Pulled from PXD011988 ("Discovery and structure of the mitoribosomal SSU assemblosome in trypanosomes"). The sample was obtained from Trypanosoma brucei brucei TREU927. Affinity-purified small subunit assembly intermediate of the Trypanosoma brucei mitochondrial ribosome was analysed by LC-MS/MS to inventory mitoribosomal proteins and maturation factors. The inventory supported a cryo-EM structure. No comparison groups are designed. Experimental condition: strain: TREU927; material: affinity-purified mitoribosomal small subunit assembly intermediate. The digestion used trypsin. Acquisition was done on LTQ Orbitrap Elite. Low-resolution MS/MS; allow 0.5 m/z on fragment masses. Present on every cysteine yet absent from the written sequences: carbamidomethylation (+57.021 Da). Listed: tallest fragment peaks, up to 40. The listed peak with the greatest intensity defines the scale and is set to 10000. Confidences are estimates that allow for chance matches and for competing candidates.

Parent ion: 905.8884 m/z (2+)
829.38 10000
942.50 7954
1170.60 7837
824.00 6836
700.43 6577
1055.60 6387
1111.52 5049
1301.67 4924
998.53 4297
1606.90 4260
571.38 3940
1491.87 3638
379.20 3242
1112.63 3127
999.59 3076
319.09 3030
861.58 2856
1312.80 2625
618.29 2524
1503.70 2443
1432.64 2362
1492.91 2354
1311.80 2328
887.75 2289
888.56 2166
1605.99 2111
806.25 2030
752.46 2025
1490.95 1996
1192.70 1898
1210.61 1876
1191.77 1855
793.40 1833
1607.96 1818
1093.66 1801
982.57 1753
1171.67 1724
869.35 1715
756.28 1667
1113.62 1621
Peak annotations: 571.38 is y(4) | 700.43 is y(5) | 829.38 is y(6) | 942.50 is y(7) | 1055.60 is y(8) | 1170.60 is y(9) | 1301.67 is y(10) | 1432.64 is y(11) | 1503.70 is y(12) | 752.46 is y(12)^2 | 379.20 is b(3) | 756.28 is b(6) | 869.35 is b(7) | 982.57 is b(8) | 1111.52 is b(9) | 1093.66 is b(9)-H2O | 1112.63 is b(9)+i | 1171.67 is y(9)+i
Candidate peptides:
#1 FCAMMDLLEEMQHR: firm, 99%
Monoisotopic mass: 1809.7671 Da
Precursor mass error: -2.7 ppm
Share of listed intensity explained: 56%
Bond coverage: 9 of 13
Residues the ladder does not order: F1-C2, M11-R14